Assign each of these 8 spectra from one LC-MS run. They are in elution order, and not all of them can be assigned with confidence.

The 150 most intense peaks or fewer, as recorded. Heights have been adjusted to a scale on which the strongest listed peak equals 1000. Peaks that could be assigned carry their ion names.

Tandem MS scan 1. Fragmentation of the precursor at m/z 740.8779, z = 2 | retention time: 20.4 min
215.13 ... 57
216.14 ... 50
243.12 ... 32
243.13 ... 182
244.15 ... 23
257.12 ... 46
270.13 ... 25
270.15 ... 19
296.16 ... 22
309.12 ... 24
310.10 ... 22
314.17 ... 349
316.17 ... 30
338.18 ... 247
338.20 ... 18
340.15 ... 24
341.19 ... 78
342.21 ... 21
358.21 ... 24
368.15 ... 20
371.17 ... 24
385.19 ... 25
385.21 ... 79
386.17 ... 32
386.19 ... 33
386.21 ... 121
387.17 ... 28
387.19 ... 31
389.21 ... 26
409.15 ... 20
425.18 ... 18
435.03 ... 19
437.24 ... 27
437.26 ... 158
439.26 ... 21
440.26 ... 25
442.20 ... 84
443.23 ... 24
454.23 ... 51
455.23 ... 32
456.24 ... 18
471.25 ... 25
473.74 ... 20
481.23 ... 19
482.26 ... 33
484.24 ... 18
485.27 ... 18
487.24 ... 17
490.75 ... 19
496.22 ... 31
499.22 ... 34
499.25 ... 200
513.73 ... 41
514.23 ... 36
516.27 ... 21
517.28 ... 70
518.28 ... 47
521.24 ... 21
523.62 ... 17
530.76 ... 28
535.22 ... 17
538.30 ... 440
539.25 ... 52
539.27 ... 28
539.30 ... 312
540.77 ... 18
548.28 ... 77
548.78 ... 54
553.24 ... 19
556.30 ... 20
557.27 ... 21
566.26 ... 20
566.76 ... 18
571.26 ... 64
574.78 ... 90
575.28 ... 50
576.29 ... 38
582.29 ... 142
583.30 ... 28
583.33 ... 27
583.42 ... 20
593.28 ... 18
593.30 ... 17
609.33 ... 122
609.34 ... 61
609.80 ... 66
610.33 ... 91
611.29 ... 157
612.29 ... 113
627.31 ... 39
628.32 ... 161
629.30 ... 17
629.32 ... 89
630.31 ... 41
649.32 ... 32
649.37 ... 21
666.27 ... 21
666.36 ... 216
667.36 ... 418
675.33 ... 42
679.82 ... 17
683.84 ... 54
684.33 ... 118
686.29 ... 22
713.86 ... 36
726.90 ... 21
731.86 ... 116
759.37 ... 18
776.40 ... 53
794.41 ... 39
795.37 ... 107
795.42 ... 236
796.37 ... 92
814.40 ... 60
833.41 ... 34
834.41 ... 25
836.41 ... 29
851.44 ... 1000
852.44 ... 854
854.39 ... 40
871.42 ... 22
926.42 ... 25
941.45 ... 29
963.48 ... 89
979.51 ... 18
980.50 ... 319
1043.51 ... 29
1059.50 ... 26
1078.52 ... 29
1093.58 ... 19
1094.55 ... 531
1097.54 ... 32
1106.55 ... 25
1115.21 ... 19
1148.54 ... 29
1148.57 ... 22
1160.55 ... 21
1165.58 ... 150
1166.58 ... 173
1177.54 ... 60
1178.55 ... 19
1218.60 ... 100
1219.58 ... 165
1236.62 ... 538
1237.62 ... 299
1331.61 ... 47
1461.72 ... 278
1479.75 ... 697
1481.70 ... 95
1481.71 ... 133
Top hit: none found
Several fragments fit a peptide of similar m/z: IEAANQGQGATVYR, 2+, precursor 739.37. Ions: 243.13 is b2, 314.17 is b3, 338.18 is y2, 385.21 is b4, 499.25 is b5, 538.30 is y4, 609.34 is y5, 627.31 is b6, 666.36 is y6, 684.33 is b7, 794.41 is y7, 851.44 is y8

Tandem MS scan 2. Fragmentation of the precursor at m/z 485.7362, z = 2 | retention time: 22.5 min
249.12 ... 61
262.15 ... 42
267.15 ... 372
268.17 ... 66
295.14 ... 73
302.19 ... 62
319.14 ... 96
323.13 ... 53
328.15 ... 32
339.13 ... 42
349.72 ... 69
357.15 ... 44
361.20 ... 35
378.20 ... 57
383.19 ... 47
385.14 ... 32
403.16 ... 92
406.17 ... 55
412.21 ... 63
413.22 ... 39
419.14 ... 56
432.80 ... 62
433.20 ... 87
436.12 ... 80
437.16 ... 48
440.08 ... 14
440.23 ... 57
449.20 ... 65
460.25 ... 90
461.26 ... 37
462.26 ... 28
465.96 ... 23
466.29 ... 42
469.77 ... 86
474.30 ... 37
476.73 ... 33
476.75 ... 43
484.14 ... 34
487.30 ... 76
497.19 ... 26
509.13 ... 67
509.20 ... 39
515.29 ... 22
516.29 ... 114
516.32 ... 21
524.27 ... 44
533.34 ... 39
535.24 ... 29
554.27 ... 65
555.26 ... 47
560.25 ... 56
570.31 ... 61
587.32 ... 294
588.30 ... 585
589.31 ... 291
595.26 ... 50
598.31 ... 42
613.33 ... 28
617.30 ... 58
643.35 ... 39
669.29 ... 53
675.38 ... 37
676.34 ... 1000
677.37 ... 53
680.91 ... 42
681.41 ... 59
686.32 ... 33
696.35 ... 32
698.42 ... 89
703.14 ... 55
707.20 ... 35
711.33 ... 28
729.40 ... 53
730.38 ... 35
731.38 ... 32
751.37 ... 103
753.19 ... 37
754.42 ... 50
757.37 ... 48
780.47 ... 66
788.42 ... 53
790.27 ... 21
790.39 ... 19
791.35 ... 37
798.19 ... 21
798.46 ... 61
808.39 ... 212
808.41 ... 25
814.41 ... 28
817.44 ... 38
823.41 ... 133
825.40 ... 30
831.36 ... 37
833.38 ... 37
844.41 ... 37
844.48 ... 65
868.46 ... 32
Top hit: unidentified

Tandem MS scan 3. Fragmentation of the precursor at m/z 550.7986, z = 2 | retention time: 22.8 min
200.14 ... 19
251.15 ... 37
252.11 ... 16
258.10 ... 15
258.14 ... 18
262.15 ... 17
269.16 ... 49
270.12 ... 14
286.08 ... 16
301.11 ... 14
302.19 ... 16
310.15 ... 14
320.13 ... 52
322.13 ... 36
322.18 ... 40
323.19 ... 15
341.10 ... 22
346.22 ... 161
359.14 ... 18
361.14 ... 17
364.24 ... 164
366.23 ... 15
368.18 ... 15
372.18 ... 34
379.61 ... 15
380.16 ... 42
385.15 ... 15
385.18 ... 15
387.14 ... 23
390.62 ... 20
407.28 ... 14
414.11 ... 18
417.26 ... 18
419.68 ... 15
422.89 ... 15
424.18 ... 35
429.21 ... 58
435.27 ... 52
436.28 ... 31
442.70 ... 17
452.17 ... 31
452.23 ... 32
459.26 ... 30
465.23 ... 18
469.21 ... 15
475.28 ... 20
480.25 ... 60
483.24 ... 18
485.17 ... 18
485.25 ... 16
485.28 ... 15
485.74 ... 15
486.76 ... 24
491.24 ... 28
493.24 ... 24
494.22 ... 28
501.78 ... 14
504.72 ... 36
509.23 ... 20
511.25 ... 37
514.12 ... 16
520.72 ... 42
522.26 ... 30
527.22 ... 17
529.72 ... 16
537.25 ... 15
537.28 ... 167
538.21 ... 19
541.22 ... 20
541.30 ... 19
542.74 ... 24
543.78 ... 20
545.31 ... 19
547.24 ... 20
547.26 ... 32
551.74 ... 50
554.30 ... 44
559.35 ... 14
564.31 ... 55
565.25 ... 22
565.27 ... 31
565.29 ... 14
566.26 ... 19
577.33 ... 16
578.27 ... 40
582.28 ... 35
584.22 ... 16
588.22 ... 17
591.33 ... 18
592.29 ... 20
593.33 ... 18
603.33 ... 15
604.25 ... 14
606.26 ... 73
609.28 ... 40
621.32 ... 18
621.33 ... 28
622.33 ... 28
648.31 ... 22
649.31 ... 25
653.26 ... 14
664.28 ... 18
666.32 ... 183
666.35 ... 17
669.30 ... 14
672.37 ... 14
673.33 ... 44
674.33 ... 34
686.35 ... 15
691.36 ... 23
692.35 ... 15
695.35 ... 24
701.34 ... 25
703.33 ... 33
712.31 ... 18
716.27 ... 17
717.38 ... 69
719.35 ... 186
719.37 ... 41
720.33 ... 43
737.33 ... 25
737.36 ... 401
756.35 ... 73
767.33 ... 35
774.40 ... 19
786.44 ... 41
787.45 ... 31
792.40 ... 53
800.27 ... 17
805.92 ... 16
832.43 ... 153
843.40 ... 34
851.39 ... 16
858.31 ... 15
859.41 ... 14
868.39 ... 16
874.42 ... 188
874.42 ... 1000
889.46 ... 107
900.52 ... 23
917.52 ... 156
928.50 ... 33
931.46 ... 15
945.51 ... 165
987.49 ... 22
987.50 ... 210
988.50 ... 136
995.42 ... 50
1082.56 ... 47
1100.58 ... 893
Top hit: not identified

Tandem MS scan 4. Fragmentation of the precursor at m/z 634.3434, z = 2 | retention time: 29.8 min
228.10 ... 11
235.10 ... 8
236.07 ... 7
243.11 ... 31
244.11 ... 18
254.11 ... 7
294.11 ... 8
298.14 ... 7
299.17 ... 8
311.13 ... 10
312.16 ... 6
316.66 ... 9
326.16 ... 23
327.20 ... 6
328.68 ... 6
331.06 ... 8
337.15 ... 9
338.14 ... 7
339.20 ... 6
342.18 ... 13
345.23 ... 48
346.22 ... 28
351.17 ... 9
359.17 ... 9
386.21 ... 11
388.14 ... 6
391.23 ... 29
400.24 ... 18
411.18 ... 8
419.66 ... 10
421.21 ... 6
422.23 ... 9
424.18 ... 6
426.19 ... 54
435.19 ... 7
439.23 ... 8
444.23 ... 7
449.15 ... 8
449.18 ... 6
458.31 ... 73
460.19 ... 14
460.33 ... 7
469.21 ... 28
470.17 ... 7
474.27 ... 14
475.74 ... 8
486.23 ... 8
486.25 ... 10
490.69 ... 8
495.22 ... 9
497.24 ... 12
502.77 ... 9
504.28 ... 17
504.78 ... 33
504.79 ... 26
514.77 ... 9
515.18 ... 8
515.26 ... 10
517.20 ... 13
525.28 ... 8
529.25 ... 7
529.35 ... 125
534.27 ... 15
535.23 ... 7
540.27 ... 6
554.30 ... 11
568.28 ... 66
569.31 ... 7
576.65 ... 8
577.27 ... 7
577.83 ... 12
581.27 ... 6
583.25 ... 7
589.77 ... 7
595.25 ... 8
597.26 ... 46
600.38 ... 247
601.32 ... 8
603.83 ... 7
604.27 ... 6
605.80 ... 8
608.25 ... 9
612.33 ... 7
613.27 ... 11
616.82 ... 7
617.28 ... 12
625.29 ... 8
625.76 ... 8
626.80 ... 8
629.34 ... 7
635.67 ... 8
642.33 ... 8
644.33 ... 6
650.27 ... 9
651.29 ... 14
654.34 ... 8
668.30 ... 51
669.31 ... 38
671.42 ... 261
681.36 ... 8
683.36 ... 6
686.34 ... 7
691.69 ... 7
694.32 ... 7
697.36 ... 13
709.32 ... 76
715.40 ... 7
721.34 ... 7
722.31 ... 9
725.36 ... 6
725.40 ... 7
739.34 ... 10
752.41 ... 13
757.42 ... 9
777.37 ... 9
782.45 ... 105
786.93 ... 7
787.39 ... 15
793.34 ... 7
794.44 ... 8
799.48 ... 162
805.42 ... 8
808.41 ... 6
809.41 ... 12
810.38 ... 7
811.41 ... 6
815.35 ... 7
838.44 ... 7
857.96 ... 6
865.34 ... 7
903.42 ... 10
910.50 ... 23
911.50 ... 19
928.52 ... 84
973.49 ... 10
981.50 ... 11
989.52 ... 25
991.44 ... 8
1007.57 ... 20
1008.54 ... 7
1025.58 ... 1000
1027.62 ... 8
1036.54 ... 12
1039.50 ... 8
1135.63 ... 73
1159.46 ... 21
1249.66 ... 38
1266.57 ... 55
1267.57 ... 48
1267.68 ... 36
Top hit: no peptide assigned

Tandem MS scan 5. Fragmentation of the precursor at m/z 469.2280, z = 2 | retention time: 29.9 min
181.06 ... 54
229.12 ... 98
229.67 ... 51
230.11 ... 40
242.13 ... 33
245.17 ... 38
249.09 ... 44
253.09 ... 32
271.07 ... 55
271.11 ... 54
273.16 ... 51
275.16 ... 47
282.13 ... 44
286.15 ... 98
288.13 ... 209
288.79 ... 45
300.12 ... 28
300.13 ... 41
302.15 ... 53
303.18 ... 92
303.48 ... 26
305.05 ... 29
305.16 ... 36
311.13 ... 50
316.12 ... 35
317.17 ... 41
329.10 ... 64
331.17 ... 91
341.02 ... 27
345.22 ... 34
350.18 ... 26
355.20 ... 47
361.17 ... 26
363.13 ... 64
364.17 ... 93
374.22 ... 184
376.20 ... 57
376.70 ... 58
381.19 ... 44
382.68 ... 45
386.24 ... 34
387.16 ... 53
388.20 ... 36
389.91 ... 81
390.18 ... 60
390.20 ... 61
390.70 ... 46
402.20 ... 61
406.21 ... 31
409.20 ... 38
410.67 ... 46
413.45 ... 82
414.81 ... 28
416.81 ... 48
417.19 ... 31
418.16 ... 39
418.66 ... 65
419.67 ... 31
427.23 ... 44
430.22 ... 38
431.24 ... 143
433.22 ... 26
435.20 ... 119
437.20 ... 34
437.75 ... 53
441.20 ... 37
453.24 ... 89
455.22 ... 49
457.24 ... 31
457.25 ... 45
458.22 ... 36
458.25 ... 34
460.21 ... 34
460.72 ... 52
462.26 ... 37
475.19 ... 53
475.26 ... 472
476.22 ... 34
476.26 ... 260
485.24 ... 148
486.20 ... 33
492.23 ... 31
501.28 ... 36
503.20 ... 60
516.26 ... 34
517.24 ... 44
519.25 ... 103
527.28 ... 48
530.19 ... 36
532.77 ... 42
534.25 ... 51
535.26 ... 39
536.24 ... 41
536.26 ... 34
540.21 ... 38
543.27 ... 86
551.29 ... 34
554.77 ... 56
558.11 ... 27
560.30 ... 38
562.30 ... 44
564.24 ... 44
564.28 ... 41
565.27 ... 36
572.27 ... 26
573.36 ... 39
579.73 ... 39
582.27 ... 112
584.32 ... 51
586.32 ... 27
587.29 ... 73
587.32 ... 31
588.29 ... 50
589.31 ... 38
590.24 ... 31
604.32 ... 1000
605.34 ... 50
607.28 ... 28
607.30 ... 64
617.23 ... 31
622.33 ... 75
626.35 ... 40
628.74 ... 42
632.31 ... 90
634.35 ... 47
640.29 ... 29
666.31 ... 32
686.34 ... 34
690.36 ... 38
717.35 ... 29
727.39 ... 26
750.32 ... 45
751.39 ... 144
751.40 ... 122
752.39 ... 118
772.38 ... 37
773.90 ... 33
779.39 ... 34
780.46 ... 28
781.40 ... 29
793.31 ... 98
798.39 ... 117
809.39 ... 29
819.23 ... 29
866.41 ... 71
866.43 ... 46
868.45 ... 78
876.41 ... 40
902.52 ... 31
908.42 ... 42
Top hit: no peptide assigned

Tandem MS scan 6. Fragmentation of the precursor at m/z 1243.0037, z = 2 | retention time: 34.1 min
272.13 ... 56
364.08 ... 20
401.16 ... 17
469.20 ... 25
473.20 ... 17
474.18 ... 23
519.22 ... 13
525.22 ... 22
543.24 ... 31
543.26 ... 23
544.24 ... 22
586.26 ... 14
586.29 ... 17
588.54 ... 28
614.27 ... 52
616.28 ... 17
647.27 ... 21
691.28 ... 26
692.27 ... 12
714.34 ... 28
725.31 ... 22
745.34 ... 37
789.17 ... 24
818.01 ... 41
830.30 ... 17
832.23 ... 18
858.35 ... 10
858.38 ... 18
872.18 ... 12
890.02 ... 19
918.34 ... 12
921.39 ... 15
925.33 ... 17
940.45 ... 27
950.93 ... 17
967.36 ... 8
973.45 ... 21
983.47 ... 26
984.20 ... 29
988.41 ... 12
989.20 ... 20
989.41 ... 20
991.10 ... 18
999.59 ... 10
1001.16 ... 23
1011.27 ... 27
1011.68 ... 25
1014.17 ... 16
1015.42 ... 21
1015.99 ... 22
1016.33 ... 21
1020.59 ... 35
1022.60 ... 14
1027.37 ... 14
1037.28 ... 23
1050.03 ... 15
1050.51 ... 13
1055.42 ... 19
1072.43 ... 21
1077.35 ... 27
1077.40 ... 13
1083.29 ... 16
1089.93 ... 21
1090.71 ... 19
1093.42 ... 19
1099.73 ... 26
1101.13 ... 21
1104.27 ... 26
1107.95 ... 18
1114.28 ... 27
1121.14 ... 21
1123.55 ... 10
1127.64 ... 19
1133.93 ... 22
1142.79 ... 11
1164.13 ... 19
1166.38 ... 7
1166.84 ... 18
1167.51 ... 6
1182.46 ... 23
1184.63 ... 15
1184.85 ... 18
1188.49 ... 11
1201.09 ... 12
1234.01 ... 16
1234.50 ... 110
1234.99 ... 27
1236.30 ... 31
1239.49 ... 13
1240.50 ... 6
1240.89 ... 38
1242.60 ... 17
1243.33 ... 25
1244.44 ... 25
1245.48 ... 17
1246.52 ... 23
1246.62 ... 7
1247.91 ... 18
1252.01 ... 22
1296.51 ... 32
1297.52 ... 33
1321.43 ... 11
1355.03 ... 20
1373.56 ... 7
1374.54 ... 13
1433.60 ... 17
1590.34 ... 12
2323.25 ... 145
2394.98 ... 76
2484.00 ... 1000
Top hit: no confident match
Several fragments fit a peptide of similar m/z: AAEAEAAQDMAEGGAGSFEGDHYEA, 2+, precursor 1242.50. Ions: 519.22 is y4, 543.24 is b6, 614.27 is b7, 988.41 is b10, 1188.49 is b12, 1239.49 is y12, 1296.51 is y13, 1373.56 is b15

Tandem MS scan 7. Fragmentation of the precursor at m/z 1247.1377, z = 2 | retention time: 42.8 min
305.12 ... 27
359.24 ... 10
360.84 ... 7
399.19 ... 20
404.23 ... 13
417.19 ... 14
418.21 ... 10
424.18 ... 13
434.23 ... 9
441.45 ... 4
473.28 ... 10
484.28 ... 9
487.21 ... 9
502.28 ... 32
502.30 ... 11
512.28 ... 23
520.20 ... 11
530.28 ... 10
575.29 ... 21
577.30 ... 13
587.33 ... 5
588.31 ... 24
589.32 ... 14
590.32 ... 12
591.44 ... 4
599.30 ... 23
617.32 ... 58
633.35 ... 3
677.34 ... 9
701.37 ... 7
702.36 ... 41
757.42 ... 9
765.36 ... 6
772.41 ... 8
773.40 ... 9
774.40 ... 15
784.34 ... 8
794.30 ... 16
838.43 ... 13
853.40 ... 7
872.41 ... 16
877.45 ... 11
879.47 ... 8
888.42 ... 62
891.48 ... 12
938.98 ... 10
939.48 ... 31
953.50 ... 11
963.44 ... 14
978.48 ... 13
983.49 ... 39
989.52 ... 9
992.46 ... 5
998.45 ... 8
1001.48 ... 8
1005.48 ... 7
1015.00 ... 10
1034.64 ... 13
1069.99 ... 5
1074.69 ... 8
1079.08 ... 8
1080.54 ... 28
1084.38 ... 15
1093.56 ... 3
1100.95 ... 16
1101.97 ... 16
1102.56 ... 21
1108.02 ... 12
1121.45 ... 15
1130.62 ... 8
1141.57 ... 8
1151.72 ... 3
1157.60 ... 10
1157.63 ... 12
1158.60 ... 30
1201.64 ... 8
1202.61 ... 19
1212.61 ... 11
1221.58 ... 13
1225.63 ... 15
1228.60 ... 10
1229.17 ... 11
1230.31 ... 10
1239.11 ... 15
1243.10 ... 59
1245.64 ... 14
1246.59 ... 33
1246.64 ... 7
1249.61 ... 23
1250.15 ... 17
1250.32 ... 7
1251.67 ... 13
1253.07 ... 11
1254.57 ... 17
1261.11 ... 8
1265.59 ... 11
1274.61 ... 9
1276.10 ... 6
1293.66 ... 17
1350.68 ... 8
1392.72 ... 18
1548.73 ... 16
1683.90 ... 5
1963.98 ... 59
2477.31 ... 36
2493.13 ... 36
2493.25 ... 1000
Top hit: none found
Several fragments fit a peptide of similar m/z: TDSLLSPYTSNIVTLDANNNIAR, 2+, precursor 1246.64. Ions: 359.24 is y3, 473.28 is y4, 530.28 is b5, 617.32 is b6, 701.37 is y6, 978.48 is b9

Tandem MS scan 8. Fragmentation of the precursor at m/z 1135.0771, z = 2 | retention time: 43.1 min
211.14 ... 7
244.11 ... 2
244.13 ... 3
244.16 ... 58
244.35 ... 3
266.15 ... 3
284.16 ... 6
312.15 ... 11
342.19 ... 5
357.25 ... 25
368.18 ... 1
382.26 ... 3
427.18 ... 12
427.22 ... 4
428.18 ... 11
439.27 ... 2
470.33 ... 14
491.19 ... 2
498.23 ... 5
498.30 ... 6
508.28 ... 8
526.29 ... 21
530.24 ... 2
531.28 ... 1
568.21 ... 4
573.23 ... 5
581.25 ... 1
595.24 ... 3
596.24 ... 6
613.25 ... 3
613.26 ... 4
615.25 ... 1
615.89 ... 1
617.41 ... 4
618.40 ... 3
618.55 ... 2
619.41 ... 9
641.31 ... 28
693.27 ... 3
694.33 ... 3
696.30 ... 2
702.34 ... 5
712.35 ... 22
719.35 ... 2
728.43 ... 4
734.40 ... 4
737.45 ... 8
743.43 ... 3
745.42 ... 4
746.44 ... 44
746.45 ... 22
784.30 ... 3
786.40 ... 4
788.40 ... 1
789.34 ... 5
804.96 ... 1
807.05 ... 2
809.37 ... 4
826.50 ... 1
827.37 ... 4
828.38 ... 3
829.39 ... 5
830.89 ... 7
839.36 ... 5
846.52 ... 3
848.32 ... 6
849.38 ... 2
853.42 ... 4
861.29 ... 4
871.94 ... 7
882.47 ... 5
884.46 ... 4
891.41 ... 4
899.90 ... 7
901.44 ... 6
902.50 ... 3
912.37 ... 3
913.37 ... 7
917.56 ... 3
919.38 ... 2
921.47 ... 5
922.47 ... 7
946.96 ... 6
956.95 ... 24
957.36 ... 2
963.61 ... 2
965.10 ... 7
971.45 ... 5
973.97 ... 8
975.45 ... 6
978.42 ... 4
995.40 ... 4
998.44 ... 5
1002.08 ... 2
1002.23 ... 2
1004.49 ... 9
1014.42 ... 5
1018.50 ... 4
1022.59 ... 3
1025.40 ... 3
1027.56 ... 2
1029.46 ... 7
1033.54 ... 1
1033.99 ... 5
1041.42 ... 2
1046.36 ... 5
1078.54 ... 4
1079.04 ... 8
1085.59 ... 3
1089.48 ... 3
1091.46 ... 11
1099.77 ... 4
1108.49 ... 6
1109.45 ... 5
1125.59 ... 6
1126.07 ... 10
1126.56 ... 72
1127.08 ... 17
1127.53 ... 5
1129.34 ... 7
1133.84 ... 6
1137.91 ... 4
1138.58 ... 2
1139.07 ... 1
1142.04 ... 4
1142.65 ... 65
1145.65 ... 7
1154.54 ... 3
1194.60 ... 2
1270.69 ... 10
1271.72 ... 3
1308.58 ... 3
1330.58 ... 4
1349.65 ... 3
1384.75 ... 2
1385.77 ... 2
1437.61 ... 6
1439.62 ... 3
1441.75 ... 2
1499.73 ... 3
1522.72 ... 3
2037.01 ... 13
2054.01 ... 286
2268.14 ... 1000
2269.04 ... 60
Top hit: unknown
Several fragments fit a peptide of similar m/z: ITPDVDADGNQPEAVEFLIPK, 2+, precursor 1134.58. Ions: 244.16 is y2, 357.25 is y3, 427.22 is b4, 526.29 is b5, 641.31 is b6, 712.35 is b7, 998.44 is b10, 1142.65 is y10, 1384.75 is y12, 2054.01 is y19

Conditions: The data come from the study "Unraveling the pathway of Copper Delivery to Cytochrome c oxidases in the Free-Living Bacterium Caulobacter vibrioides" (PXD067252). The biological material was derived from Caulobacter vibrioides NA1000. Recorded for this sample: strain: NA1000; material: whole cells. The digesting enzyme was trypsin. Source instrument: timsTOF Pro.